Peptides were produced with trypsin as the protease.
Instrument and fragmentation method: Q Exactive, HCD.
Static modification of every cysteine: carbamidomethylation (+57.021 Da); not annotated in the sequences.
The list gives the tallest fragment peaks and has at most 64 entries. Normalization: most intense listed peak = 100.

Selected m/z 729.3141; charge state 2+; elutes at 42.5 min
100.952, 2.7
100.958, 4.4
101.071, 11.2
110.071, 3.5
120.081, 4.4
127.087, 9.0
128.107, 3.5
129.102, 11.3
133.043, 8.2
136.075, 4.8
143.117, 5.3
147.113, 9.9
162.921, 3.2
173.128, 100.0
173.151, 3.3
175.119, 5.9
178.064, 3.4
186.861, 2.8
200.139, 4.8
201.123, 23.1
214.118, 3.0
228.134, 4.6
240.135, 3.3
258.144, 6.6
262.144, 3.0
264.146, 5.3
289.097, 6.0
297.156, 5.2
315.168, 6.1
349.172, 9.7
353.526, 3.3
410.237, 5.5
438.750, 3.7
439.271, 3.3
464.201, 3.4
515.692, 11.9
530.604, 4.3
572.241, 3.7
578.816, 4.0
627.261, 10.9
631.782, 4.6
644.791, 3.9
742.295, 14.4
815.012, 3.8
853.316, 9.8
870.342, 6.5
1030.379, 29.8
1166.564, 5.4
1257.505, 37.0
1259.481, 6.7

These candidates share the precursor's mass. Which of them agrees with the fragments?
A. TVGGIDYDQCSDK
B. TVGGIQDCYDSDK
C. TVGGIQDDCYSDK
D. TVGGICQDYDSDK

Candidate D.

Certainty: 0.99
Peak annotations:
* 147.113 = y1
* 262.144 = y2
* 349.172 = y3
* 464.201 = y4
* 627.261 = y5
* 742.295 = y6
* 870.342 = y7
* 1030.379 = y8
* 515.692 = y8²⁺
* 572.241 = y9²⁺
* 1257.505 = y11
* 201.123 = b2
* 258.144 = b3
* 315.168 = b4
* 129.102 = y1-H2O
* 853.316 = y7-NH3
* 240.135 = b3-H2O
* 297.156 = b4-H2O
* 410.237 = b5-H2O
* 173.128 = a2
* 214.118 = int(VGG)
* 228.134 = int(GGI)
* 289.097 = int(CQ)
* 101.071 = Q immonium
* 133.043 = C(cam) immonium
* 136.075 = Y immonium